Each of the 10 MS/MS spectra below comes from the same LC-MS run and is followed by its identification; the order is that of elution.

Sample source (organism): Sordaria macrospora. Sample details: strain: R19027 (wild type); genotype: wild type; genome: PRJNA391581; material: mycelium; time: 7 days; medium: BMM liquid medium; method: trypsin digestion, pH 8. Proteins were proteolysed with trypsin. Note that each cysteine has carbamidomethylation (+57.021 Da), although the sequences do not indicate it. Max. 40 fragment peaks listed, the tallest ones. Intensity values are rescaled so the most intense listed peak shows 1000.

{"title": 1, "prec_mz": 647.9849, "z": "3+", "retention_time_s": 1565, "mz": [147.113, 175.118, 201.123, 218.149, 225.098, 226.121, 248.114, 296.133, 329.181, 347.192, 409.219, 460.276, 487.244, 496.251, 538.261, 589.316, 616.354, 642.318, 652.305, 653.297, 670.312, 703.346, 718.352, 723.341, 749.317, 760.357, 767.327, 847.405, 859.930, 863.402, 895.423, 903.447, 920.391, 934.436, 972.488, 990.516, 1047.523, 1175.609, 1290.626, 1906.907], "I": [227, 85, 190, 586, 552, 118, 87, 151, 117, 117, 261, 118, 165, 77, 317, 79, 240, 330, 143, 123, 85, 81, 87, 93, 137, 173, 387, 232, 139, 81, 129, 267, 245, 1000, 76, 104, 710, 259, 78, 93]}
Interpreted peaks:
  147.113 y1 +K
  218.149 y2 +A
  347.192 y3 +E
  460.276 y4 +L
  589.316 y5 +E
  718.352 y6 +E
  847.405 y7 +E
  934.436 y8 +S
  1047.523 y9 +L
  1175.609 y10 +K
  1290.626 y11 +N(+0.98)
  225.098 b2 +HS
  296.133 b3 +A
  409.219 b4 +L
  538.261 b5 +E
  652.305 b6 +N
  767.327 b7 +N(+0.98)
  895.423 b8 +K
  201.123 y2-NH3
  329.181 y3-H2O
  749.317 b7-H2O
  496.251 b9-NH3++
  642.318 precursor-NH3+++
Sequence: HSALENN(+0.98)KLSEEELEAK (90%); else HSALEN(+0.98)NKLSEEELEAK (10%)
Calculated mass: 1940.9327 Da; Intensity explained: 74%; Species: Sordaria macrospora; Measured neutral mass: 1940.933 Da

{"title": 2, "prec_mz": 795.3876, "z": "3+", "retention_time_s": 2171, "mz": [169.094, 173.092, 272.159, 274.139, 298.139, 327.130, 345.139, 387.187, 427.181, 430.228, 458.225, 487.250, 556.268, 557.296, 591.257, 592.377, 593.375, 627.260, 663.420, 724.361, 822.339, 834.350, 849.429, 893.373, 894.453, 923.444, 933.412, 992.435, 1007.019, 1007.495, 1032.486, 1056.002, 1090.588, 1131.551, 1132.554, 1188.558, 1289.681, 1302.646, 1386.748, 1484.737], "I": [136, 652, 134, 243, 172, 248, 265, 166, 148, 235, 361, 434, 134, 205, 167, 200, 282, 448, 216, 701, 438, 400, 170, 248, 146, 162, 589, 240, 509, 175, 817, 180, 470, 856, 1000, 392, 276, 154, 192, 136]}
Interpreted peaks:
  487.250 y4
  822.339 y7 +PAS(+79.97)
  893.373 y8 +A
  992.435 y9 +V
  1188.558 y11 +PV
  1484.737 y14 +PAK
  1056.002 y20++
  173.092 b2 +TA
  274.139 b3 +T
  556.268 y5-H3PO4
  724.361 y7-H3PO4
  894.453 y9-H3PO4
  1090.588 y11-H3PO4
  1007.019 y20-H3PO4++
  298.139 internal PAE
  427.181 internal PAEE
  592.377 internal PAKPVV
  627.260 internal PAEEAE
Sequence: TATPAEEAEPAKPVVAPAS(+79.97)PENK (90%)
Calculated mass: 2383.1308 Da; Intensity explained: 45%; Species: Sordaria macrospora; Measured neutral mass: 2383.141 Da

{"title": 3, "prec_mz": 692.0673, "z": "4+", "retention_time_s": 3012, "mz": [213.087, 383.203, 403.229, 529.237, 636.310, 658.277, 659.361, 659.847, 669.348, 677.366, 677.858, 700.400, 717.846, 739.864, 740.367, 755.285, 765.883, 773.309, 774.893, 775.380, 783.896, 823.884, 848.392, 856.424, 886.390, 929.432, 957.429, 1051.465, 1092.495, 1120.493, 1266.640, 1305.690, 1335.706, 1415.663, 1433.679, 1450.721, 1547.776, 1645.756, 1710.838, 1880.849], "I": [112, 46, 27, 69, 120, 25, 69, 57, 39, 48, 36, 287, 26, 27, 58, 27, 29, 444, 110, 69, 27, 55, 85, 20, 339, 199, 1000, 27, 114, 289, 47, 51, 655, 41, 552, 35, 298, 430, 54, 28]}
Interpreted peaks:
  403.229 y3 +LDR
  700.400 y6 +PSL
  1433.679 y12
  1645.756 y14 +PD
  529.237 b4
  658.277 b5 +E
  773.309 b6 +D
  886.390 b7 +L
  957.429 b8 +A
  1120.493 b9 +Y
  1335.706 y12-H3PO4
  1415.663 y12-H2O
  1450.721 y13-H3PO4
  1547.776 y14-H3PO4
  1710.838 y15-H3PO4
  1880.849 b16-H2O
  929.432 a8
  1092.495 a9
  213.087 internal PD
  383.203 internal PER
Sequence: RQEDEDLAYPDPERPSS(+79.97)PSLLDR (90%); else RQEDEDLAYPDPERPS(+79.97)SPSLLDR (10%)
Calculated mass: 2764.2341 Da; Intensity explained: 83%; Species: Sordaria macrospora; Measured neutral mass: 2764.240 Da

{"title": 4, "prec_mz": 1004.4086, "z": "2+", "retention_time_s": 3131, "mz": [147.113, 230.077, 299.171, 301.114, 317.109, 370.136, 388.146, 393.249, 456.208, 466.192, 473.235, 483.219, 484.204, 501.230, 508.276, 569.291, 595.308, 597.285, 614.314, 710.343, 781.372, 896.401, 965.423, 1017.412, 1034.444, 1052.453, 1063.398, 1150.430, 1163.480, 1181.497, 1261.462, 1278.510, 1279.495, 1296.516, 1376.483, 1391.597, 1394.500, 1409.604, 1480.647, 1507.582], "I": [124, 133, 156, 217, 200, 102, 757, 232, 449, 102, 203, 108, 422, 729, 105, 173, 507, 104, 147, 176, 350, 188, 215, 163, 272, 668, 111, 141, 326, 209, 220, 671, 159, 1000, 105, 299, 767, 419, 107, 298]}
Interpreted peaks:
  147.113 y1 +K
  393.249 y3 +FV
  508.276 y4 +D
  595.308 y5 +S
  781.372 y7 +AD
  896.401 y8 +D
  1063.398 y9 +S(+79.97)
  1150.430 y10 +S
  1394.500 y12 +DE
  1507.582 y13 +I
  501.230 b5
  614.314 b6 +I
  965.423 y9-H3PO4
  1052.453 y10-H3PO4
  1181.497 y11-H3PO4
  1261.462 y11-H2O
  1296.516 y12-H3PO4
  1376.483 y12-H2O
  1409.604 y13-H3PO4
  1480.647 y14-H3PO4
  483.219 b5-H2O
  484.204 b5-NH3
  597.285 b6-NH3
  473.235 a5
  230.077 internal DN
  299.171 internal NAI
  301.114 internal DNA
  317.109 internal SDN
  388.146 internal SDNA
Sequence: ISDNAIDESS(+79.97)DADSDFVK (85%); else ISDNAIDES(+79.97)SDADSDFVK (10%)
Calculated mass: 2006.7994 Da; Intensity explained: 76%; Species: Sordaria macrospora; Measured neutral mass: 2006.803 Da

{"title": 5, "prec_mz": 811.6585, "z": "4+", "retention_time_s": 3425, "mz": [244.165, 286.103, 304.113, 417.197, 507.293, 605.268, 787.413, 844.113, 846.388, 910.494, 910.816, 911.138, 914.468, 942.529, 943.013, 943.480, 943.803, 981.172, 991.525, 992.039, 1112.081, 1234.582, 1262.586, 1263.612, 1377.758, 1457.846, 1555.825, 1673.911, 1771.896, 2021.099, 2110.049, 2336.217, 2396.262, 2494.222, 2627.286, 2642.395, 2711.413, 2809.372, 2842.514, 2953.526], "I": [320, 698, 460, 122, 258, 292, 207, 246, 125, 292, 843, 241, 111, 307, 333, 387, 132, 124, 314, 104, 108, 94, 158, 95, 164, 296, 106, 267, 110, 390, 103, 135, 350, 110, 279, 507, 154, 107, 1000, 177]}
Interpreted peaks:
  244.165 y2 +PK
  605.268 y5 +PPS(+79.97)
  1555.825 y13
  1771.896 y15 +SE
  991.525 y17++ +PI
  2627.286 y22
  304.113 b3 +SSE
  417.197 b4 +L
  1262.586 b11
  1263.612 b22++
  507.293 y5-H3PO4
  1457.846 y13-H3PO4
  1673.911 y15-H3PO4
  942.529 y17-H3PO4++
  2021.099 y18-H3PO4
  2494.222 y21-H2O
  2642.395 y23-H3PO4
  2809.372 y24-H2O
  2842.514 y25-H3PO4
  286.103 b3-H2O
  1234.582 a11
Sequence: SSELSLDQHQHPISEIRPTEIQLPPS(+79.97)PK (85%); else another sequence or form (15%)
Calculated mass: 3242.5973 Da; Intensity explained: 59%; Species: Sordaria macrospora; Measured neutral mass: 3242.605 Da

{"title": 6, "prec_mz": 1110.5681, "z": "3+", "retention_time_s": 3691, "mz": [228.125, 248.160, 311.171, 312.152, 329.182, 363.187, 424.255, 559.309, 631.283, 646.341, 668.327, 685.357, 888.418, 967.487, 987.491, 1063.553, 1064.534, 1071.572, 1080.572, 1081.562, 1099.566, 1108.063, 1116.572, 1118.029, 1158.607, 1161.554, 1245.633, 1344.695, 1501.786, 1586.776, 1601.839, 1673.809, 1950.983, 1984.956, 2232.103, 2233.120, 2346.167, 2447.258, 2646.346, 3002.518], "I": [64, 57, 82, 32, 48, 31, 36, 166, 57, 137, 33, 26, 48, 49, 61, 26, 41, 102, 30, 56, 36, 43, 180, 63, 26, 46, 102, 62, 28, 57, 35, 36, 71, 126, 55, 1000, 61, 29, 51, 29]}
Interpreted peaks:
  248.160 y2 +TK
  363.187 y3 +D
  559.309 y5 +PV
  646.341 y6 +S
  1071.572 y10
  1158.607 y11 +S
  1245.633 y12 +S
  1344.695 y13 +V
  1601.839 y16 +TGV
  1950.983 y19 +PHD
  2232.103 y22 +PPS
  1116.572 y22++
  329.182 b3 +NLT
  685.357 b6 +LNE
  1108.063 y22-NH3++
  311.171 b3-H2O
  312.152 b3-NH3
  424.255 b4-H2O
  668.327 b6-NH3
  967.487 b9-H2O
  1080.572 b10-H2O
  1081.562 b10-NH3
  631.283 internal PPSPHD
Sequence: NLTLNEAQTLPPSPHDTGVVSSPTNISPVDTK (90%)
Calculated mass: 3328.6787 Da; Intensity explained: 46%; Species: Sordaria macrospora; Measured neutral mass: 3328.682 Da

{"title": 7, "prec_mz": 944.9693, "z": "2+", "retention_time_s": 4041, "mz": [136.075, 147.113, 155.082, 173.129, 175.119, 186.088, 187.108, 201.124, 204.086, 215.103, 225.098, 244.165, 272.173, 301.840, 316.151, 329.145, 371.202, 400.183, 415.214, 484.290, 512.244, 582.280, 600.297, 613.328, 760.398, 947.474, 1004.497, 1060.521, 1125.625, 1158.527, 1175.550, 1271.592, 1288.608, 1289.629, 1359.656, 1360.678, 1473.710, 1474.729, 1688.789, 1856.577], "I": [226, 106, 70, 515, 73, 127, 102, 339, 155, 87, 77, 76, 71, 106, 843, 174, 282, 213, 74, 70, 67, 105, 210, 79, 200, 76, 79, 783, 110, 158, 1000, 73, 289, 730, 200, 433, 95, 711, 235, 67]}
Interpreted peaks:
  147.113 y1 +K
  371.202 y3 +SH
  484.290 y4 +I
  613.328 y5 +E
  760.398 y6 +F
  1060.521 y9 +GGW
  1175.550 y10 +D
  1288.608 y11 +I
  1359.656 y12 +A
  1473.710 y13 +N
  201.124 b2 +TV
  316.151 b3 +D
  415.214 b4 +V
  600.297 b6 +NA
  1158.527 y10-NH3
  1271.592 y11-NH3
  512.244 b5-NH3
  582.280 b6-H2O
  173.129 a2
  186.088 internal NA
  187.108 internal VD-CO
  215.103 internal VD
  225.098 internal SH
  329.145 internal DVN
  400.183 internal DVNA
Sequence: TVDVNAIDGGWFEISHK isolated at M+1 (99%)
Calculated mass: 1886.9163 Da; Intensity explained: 66%; Species: Sordaria macrospora; Measured neutral mass: 1887.924 Da (M+1 peak)

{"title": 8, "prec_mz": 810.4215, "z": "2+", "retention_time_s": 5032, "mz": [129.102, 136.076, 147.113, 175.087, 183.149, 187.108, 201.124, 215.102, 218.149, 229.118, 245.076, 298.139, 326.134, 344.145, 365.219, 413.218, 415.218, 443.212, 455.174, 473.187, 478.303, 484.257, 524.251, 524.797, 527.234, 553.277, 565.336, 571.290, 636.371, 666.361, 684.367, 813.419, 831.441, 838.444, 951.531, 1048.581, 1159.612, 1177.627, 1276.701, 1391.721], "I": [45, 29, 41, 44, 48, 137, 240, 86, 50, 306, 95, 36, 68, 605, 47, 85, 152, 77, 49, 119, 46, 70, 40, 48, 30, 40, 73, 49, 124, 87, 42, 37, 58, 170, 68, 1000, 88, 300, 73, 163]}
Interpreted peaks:
  147.113 y1 +K
  218.149 y2 +A
  365.219 y3 +F
  478.303 y4 +L
  565.336 y5 +S
  636.371 y6 +A
  838.444 y7 +W(+15.99)
  951.531 y8 +I
  1048.581 y9 +P
  524.797 y9++
  1177.627 y10 +E
  1276.701 y11 +V
  1391.721 y12 +D
  229.118 b2 +VE
  344.145 b3 +D
  443.212 b4 +V
  129.102 y1-H2O
  1159.612 y10-H2O
  326.134 b3-H2O
  201.124 a2
  415.218 a4
  187.108 internal DV-CO
  215.102 internal DV
  245.076 internal ED
  413.218 internal PIW(+15.99)
  473.187 internal EDVE
  484.257 internal PIW(+15.99)A
  571.290 internal PIW(+15.99)AS
  684.367 internal PIW(+15.99)ASL
Sequence: VEDVEPIW(+15.99)ASLFAK (90%)
Calculated mass: 1618.8243 Da; Intensity explained: 90%; Species: Sordaria macrospora; Measured neutral mass: 1618.828 Da

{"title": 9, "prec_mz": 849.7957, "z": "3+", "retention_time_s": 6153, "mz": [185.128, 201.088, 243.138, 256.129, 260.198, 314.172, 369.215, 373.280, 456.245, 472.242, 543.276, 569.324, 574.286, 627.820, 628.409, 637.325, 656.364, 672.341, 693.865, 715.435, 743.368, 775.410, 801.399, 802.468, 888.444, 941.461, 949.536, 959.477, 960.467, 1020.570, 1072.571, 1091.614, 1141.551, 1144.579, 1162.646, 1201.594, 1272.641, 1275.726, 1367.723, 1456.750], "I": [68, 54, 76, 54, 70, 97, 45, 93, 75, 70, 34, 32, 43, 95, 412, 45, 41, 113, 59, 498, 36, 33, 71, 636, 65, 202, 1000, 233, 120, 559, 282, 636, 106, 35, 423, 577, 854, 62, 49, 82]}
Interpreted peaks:
  260.198 y2 +LK
  373.280 y3 +L
  628.409 y6 +PSA
  715.435 y7 +S
  802.468 y8 +S
  949.536 y9 +F
  1020.570 y10 +A
  1091.614 y11 +A
  1162.646 y12 +A
  1275.726 y13 +I
  801.399 b8
  888.444 b9 +S
  959.477 b10 +A
  1072.571 b11 +I
  1201.594 b12 +E
  1272.641 b13 +A
  1456.750 b15 +IA
  1144.579 b24++
  941.461 b10-H2O
  627.820 b13-H2O++
  1367.723 b14-H2O
  185.128 internal AI
  201.088 internal AE
  256.129 internal PSA
  314.172 internal AIE
  369.215 internal PSAL
Sequence: NKGTAESLSAIEAIAAAFSSPSALLK (99%)
Calculated mass: 2546.3592 Da; Intensity explained: 89%; Species: Sordaria macrospora; Measured neutral mass: 2546.365 Da

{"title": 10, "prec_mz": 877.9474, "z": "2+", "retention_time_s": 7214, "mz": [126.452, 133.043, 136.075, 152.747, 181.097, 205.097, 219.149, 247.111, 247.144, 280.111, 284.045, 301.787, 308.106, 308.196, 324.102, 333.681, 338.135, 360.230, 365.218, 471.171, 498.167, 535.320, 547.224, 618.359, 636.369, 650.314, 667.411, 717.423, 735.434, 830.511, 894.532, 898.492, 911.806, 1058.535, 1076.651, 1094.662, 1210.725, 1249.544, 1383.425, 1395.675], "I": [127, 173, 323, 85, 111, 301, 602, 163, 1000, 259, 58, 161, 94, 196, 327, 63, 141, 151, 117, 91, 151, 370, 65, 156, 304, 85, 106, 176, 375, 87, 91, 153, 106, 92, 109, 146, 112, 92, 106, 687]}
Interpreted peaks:
  338.135 y3 +FGD
  498.167 y4 +C
  1395.675 y13
  247.144 b2 +VF
  360.230 b3 +L
  667.411 b6 +PPI
  894.532 b9 +GGL
  1094.662 b11 +TV
  1076.651 b11-H2O
  219.149 a2
  205.097 internal FG
  280.111 internal CF-CO
  308.106 internal CF
  308.196 internal LPP
  324.102 internal YC
  365.218 internal PPIG
  471.171 internal YCF
  535.320 internal PPIGGL
  133.043 imm(C(cam))
  136.075 imm(Y)
Sequence: VFLPPIGGLTVYCFGD (90%)
Calculated mass: 1753.8749 Da; Intensity explained: 67%; Species: Sordaria macrospora; Measured neutral mass: 1753.880 Da